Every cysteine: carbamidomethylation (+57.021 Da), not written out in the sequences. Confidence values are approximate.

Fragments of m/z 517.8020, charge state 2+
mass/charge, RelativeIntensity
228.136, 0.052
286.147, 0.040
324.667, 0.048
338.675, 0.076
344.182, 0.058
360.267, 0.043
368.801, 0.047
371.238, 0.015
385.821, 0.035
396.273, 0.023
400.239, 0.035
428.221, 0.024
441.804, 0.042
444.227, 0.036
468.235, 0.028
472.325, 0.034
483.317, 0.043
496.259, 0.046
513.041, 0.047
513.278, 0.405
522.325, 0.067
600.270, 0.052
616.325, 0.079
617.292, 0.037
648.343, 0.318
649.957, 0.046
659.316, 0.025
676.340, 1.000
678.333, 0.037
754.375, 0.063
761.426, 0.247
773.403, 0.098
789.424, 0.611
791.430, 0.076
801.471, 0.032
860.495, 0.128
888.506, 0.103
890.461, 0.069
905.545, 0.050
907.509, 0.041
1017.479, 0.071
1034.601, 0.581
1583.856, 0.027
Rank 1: RELNYLVK (prob. 0.99)
Modified residues: none; Chemical formula: C47H79N13O13; Error: -2.5 ppm; Share of listed intensity explained: 74%; Bonds covered: 5 of 7; From protein: Uncharacterized protein (Fjoh_4154, A5FCA6); Residues: 2-9; Neutral mass: 1033.589 Da; Stretches of unproven order: R1-E2, L3-N4
Peak identities:
mz,ion
676.340,b5
789.424,b6
1034.601,prec
513.278,b4
648.343,a5
761.426,a6
860.495,y7-H2O
888.506,b7
338.675,b5(2+)
522.325,y4
228.136,internal LN
496.259,b4-NH3
286.147,b2
659.316,b5-NH3
371.238,a3

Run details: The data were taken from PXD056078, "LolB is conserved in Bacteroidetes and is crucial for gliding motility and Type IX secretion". The sample analysed here came from Flavobacterium johnsoniae. Membranes pelleted by ultracentrifugation, inner membrane solubilized with N-lauroylsarcosine; FASP trypsin digestion; nanoElute2 60 min gradient, C18 25 cm column; timsTOF Pro PASEF; PEAKS label-free quantification. Proteolytic enzyme: trypsin. Instrument used: timsTOF Pro.